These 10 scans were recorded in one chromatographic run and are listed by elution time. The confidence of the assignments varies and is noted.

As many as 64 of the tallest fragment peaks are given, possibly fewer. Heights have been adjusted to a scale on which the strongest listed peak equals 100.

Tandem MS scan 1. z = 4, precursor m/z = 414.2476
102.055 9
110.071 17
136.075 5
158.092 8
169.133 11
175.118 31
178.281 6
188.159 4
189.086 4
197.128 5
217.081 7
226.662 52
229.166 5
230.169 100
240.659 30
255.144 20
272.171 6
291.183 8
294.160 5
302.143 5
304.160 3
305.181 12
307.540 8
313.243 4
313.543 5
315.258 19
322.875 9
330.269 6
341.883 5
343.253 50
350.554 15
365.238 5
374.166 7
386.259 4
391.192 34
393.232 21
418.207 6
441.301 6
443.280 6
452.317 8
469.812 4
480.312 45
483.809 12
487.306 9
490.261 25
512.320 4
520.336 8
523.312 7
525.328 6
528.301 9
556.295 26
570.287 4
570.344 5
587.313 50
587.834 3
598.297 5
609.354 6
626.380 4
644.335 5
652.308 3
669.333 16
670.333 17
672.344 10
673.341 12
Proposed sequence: (tmt)-LHEK(tmt)TPVSER
Probability correct: 99%
Monoisotopic mass: 1652.9615 Da
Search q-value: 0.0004
Cleavage: one end was not made by the enzyme
Annotated peaks:
102.055,Imm-E
110.071,Imm-H
158.092,y1-NH3
169.133,int PV-CO
175.118,y1
189.086,int SE-CO
197.128,int PV
217.081,int SE
230.169,tag ion
240.659,b2^2
294.160,y5^2
304.160,y2
305.181,b3^2
315.258,a1
322.875,b4^3
343.253,b1
374.166,y3-NH3
391.192,y3
452.317,a2
480.312,b2
483.809,b4^2
487.306,int EK(tmt)
490.261,y4
523.312,y7^2
525.328,b5-H2O^2
570.287,y5-NH3
587.313,y5
587.834,y8^2
609.354,b3

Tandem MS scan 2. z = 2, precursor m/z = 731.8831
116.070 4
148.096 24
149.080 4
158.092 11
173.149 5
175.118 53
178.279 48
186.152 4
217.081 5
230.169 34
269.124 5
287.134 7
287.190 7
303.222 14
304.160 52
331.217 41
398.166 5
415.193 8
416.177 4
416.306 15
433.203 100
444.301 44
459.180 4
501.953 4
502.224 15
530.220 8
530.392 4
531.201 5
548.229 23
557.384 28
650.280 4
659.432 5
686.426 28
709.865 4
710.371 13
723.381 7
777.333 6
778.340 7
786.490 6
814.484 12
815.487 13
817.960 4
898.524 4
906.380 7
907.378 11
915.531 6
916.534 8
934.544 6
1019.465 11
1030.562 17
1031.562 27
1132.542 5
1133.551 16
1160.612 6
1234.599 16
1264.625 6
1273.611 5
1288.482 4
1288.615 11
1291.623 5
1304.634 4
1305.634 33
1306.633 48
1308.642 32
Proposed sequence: (tmt)-TLIEQTN(deam)EER
Probability correct: 99%
Monoisotopic mass: 1461.7514 Da
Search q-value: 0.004
Annotated peaks:
158.092,y1-NH3
175.118,y1
217.081,int TN(deam)
230.169,tag ion
287.134,y2-NH3
303.222,a1
304.160,y2
331.217,b1
415.193,y3-H2O
416.177,y3-NH3
416.306,a2
433.203,y3
444.301,b2
530.220,y4-H2O
531.201,y4-NH3
548.229,y4
557.384,b3
686.426,b4
777.333,y6
786.490,a5
814.484,b5
906.380,y7
915.531,b6
1019.465,y8
1030.562,b7
1132.542,y9

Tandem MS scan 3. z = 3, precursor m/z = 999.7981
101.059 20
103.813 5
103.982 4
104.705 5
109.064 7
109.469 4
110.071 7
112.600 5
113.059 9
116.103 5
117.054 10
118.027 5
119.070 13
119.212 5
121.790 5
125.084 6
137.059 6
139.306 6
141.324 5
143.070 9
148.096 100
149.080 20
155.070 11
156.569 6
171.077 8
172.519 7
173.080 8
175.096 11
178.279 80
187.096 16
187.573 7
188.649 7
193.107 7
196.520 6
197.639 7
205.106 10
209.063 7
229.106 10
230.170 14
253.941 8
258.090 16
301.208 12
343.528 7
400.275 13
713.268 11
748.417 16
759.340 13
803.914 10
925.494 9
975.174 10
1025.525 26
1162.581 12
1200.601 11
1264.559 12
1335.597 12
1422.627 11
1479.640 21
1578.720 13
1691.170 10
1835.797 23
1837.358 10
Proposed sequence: (tmt)-AVYGQYGGHPC(cam)VGSAFETQPC(cam)EPTR
Probability correct: 90%
Monoisotopic mass: 2996.3748 Da
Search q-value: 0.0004
Cleavage: one end was not made by the enzyme
Annotated peaks:
110.071,Imm-H
230.170,tag ion
301.208,b1
400.275,b2
748.417,b5
759.340,y6
1025.525,b8
1162.581,b9
1264.559,y10
1335.597,y11
1422.627,y12
1479.640,y13
1578.720,y14
1835.797,y16

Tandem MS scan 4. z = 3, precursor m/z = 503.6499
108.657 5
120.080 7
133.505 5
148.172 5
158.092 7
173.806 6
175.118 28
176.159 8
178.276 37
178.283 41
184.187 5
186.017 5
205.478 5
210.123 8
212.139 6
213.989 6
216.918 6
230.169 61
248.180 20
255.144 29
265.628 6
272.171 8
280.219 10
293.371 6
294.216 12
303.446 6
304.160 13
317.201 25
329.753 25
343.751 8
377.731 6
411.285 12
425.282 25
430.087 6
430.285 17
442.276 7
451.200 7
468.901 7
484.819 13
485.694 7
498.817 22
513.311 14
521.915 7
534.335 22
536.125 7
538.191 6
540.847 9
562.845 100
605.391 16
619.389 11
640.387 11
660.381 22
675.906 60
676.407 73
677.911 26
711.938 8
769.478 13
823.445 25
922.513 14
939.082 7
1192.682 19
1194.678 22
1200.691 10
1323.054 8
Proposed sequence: (tmt)-K(tmt)VYFAGLPR
Probability correct: 99%
Monoisotopic mass: 1507.9281 Da
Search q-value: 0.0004
Cleavage: one end was not made by the enzyme
Annotated peaks:
120.080,Imm-F
158.092,y1-NH3
175.118,y1
230.169,tag ion
255.144,y2-NH3
272.171,y2
294.216,b1^2
343.751,b2^2
425.282,b3^2
442.276,y4
498.817,b4^2
513.311,y5
534.335,b5^2
562.845,b6^2
619.389,b7^2
660.381,y6
823.445,y7
922.513,y8

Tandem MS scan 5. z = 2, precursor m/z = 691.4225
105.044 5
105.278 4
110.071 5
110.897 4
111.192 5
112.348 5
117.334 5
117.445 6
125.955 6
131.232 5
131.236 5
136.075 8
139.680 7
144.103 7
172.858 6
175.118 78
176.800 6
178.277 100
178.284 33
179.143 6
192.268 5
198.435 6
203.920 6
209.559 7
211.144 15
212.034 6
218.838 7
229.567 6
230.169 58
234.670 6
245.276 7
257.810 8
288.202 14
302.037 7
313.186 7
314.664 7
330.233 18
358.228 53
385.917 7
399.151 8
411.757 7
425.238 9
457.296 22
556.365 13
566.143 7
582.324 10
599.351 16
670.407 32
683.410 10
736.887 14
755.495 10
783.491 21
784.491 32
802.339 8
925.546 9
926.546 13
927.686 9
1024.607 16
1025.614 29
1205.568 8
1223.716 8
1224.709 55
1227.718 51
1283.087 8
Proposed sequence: (tmt)-QVVNLPIVDR
Probability correct: 99%
Monoisotopic mass: 1380.8292 Da
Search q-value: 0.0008
Cleavage: one end was not made by the enzyme
Annotated peaks:
175.118,y1
230.169,tag ion
313.186,int VVN
330.233,a1
358.228,b1
425.238,int PIVD
457.296,b2
556.365,b3
582.324,y5-NH3
599.351,y5
670.407,b4
755.495,a5
783.491,b5
925.546,y8
1024.607,y9

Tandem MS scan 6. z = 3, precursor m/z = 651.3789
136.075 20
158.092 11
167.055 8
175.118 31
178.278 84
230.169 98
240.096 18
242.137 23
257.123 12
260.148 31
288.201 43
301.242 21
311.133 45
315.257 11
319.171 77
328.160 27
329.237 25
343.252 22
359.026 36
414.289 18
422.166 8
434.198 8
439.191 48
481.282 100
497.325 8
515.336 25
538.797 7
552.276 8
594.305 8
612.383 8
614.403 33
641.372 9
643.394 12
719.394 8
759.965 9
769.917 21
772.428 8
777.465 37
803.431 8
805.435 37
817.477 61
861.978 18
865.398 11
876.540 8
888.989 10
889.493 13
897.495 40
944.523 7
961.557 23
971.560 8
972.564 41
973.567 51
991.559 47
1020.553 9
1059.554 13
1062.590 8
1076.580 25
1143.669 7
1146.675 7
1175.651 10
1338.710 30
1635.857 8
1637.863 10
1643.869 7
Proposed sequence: (tmt)-LATVYVDAVK(tmt)DSGR
Probability correct: 99%
Monoisotopic mass: 1951.1144 Da
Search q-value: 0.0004
Cleavage: one end was not made by the enzyme
Annotated peaks:
136.075,Imm-Y
158.092,y1-NH3
175.118,y1
230.169,tag ion
315.257,a1
319.171,y3
343.252,b1
414.289,b2
434.198,y4
481.282,y7^2
497.325,b3-H2O
515.336,b3
538.797,y8^2
614.403,b4
643.394,int DAVK(tmt)
719.394,y11^2
759.965,b10^2
769.917,y12^2
777.465,b5
805.435,y13^2
817.477,b11^2
876.540,b6
944.523,y7-NH3
961.557,y7
991.559,b7
1059.554,y8-NH3
1062.590,b8
1076.580,y8
1175.651,y9
1338.710,y10

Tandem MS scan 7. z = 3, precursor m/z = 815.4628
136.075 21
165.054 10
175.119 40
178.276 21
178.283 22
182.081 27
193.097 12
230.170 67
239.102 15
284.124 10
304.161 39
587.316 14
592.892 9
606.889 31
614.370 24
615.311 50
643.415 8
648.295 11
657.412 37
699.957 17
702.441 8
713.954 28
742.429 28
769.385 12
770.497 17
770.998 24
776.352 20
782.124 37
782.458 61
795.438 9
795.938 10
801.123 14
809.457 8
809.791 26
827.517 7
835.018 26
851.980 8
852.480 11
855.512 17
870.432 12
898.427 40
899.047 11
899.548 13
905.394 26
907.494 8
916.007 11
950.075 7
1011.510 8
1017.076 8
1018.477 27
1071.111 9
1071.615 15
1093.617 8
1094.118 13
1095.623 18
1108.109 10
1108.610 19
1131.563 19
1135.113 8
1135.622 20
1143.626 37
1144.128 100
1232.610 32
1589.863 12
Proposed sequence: (tmt)-GVK(succ)QIK(tmt)TLIEQTNEER
Probability correct: 80%
Annotated peaks:
175.119,y1
230.170,tag ion
304.161,y2
606.889,b6^2
614.370,b3
648.295,y5
657.412,b7^2
713.954,b8^2
742.429,b4
770.497,b9^2
770.998,b9^2 13C
776.352,y6
795.438,y11^2
795.938,y11^2 13C
809.457,p-H2O^3
809.791,p-NH3^3
827.517,a5
835.018,b10^2
851.980,y12^2
852.480,y12^2 13C
855.512,b5
899.047,b11^2
899.548,b11^2 13C
905.394,y7
907.494,y13-NH3^2
916.007,y13^2
1018.477,y8
1071.111,b14^2
1071.615,b14^2 13C
1131.563,y9
1232.610,y10
1589.863,y11

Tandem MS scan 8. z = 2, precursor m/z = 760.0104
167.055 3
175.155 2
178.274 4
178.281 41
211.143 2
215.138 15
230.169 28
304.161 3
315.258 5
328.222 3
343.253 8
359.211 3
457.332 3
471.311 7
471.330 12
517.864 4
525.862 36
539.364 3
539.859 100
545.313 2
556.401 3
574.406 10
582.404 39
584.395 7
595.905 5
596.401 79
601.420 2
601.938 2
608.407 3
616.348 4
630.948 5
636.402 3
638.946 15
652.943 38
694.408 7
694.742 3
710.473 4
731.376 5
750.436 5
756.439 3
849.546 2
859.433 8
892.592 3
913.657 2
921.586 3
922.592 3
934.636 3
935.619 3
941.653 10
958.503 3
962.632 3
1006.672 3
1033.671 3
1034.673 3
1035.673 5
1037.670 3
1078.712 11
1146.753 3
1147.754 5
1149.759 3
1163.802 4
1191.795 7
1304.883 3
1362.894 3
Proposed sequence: (tmt)-LQIK(tmt)HLLPV
Probability correct: 99%
Monoisotopic mass: 1518.0063 Da
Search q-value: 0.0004
Cleavage: one end was not made by the enzyme
Annotated peaks:
211.143,int LP
215.138,y2
230.169,tag ion
315.258,a1
328.222,y3
343.253,b1
471.311,b2
471.330,b4^2
539.859,b5^2
556.401,a3
584.395,b3
596.401,b6^2
608.407,int IK(tmt)H
652.943,b7^2
913.657,a4
935.619,y6
941.653,b4
1078.712,b5
1163.802,a6
1191.795,b6
1304.883,b7

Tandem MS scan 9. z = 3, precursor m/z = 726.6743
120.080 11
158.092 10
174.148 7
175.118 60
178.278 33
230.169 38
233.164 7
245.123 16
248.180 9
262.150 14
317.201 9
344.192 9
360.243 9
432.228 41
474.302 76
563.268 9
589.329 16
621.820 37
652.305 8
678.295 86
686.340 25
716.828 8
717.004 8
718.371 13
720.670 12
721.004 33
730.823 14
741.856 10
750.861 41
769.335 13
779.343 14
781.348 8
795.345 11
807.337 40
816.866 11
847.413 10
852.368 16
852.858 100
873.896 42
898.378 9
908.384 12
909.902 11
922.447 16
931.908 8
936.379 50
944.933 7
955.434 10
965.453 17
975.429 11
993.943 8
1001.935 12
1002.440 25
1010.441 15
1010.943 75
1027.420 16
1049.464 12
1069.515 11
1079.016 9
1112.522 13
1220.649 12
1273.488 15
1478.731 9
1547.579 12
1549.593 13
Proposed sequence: unassigned

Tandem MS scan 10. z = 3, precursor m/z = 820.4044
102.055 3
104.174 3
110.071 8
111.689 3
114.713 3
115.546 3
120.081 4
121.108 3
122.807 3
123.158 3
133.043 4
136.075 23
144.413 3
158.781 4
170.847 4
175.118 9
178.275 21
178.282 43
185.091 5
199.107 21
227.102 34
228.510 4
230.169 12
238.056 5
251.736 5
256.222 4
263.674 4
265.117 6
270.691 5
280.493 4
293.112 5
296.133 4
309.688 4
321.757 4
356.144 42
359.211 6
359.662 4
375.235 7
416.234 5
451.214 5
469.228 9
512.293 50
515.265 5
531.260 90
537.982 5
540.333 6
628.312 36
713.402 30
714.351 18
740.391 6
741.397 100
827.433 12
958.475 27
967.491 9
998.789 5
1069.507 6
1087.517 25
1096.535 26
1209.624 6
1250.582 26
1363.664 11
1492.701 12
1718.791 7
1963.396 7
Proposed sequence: (tmt)-EGDPIPEELYEMLSDHSIR
Probability correct: 99%
Monoisotopic mass: 2458.1889 Da
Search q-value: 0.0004
Cleavage: one end was not made by the enzyme
Annotated peaks:
102.055,Imm-E
110.071,Imm-H
136.075,Imm-Y
175.118,y1
199.107,int PE-CO
227.102,int PE
230.169,tag ion
265.117,int YE-CO
293.112,int YE
356.144,int PEE
359.211,b1
375.235,y3
416.234,b2
469.228,int IPEE
512.293,y4
531.260,b3
628.312,b4
713.402,a5
714.351,y6
741.397,b5
827.433,y7
958.475,y8
967.491,b7
1069.507,y9-H2O
1087.517,y9
1096.535,b8
1209.624,b9
1250.582,y10
1363.664,y11
1492.701,y12
1718.791,y14

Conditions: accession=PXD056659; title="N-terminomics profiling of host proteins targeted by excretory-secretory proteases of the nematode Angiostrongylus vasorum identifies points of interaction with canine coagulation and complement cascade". Organisms in this study: Canis lupus familiaris and Angiostrongylus vasorum. Experimental condition: material: serum; health: healthy; tmt channels: Angiostrongylus vasorum ESP-treated and PBS control, 5 dogs each; extract: post-polymer N-terminal peptides (TAILS). Digestion was done with trypsin. The fragmentation method was HCD, and the measurements were made on Orbitrap Fusion Lumos.